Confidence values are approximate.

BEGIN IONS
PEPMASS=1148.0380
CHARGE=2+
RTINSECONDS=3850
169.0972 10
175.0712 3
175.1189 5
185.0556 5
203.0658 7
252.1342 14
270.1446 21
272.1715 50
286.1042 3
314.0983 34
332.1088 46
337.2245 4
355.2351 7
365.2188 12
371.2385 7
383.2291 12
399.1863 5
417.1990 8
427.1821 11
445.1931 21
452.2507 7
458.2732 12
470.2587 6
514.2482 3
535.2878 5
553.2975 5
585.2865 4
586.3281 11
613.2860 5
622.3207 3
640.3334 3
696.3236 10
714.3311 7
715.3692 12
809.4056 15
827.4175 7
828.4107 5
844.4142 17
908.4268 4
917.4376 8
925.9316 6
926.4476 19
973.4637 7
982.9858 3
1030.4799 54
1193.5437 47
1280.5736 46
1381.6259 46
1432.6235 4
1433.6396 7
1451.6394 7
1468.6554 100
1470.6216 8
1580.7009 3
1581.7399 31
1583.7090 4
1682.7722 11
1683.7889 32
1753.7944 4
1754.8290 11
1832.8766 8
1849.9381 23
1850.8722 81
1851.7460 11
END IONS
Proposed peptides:
  N(+0.98)SELPATLSTSYGEEEQSVPR - high, 99%
Modifications: deamidation on N1
Elemental formula: C96H151N25O40
Bond coverage: 18 of 20
Source protein: tripeptidyl-peptidase II (SMACR_08129, A0A8S8ZGP7)
Position in protein: 334-354
Neutral mass: 2294.061 Da
Ions assigned:
int. PA: 169.0972
a2: 175.0712
y1: 175.1189
b2-H2O: 185.0556
b2: 203.0658
int. PAT-H2O: 252.1342
int. PAT: 270.1446
y2: 272.1715
b3-H2O: 314.0983
b3: 332.1088
y3: 371.2385
int. LPAT: 383.2291
a4: 417.1990
b4-H2O: 427.1821
b4: 445.1931
y4: 458.2732
int. PATLS: 470.2587
a6: 585.2865
y5: 586.3281
b6: 613.2860
b7-H2O: 696.3236
b7: 714.3311
y6: 715.3692
b8-H2O: 809.4056
b8: 827.4175
y7: 844.4142
y17-NH3++: 917.4376
y17++: 925.9316
y8: 973.4637
y9: 1030.4799
y10: 1193.5437
y11: 1280.5736
y12: 1381.6259
b14-H2O: 1433.6396
b14: 1451.6394
y13: 1468.6554
b15: 1580.7009
y14: 1581.7399
y15: 1682.7722
y17-H2O: 1832.8766
y17: 1850.8722

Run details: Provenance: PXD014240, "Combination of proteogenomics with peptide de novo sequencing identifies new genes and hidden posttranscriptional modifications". Source organism: Sordaria macrospora. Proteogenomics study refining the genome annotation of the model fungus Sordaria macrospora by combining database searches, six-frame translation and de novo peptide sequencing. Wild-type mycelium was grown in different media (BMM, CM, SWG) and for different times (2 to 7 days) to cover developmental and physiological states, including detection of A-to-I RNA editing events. Sample details: strain: R19027 (wild type); genotype: wild type; genome: PRJNA391581; material: mycelium; time: 7 days; medium: BMM liquid medium; method: trypsin digestion, pH 8. Enzyme: trypsin.